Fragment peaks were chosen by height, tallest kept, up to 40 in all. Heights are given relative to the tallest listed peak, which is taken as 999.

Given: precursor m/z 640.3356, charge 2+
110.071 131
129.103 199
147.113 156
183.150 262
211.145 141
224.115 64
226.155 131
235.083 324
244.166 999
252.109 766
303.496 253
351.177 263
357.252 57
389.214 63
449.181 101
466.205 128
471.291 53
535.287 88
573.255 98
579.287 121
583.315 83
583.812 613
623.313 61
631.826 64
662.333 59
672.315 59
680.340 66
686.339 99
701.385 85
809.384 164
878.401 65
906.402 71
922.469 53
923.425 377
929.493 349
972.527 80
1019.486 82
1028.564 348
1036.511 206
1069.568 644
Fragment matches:
| m/z | ion |
|---|---|
| 147.113 | y1 +K |
| 244.166 | y2 +P |
| 357.252 | y3 +I |
| 471.291 | y4 +N |
| 701.385 | y6 +TE |
| 929.493 | y8 +DI |
| 1028.564 | y9 +V |
| 583.315 | y10^2 +H |
| 252.109 | b2 +NH |
| 351.177 | b3 +V |
| 466.205 | b4 +D |
| 579.287 | b5 +I |
| 680.340 | b6 +T |
| 809.384 | b7 +E |
| 923.425 | b8 +N |
| 1036.511 | b9 +I |
| 129.103 | y1-18 |
| 226.155 | y2-18 |
| 235.083 | b2-17 |
| 449.181 | b4-17 |
| 662.333 | b6-18 |
| 906.402 | b8-17 |
| 1019.486 | b9-17 |
| 224.115 | a2 |
| 631.826 | prec-17^2 |
| 183.150 | int IP-28 |
| 211.145 | int IP |
| 110.071 | imm. H |
Putative peptide: NHVDITENIPK - 0.99
Elemental formula: C55H90N16O19 | Calculated mass: 1278.6568 Da | Explained intensity: 73% | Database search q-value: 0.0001 | Protein: 60S ribosomal export protein NMD3 (Nmd3, O46050) | Residues: 48-58 | Taxon: Drosophila melanogaster

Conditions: The sample was taken from Drosophila melanogaster. Cells were separated with a subcellular protein fractionation kit with an adapted MNase step, then digested by iST with SP3. Peptides were run on nanoLC C18 with a 50-min gradient and DDA on a Q Exactive HF or Orbitrap Exploris 480. Digest: trypsin. Precursors were fragmented using HCD; instrument: Q Exactive HF.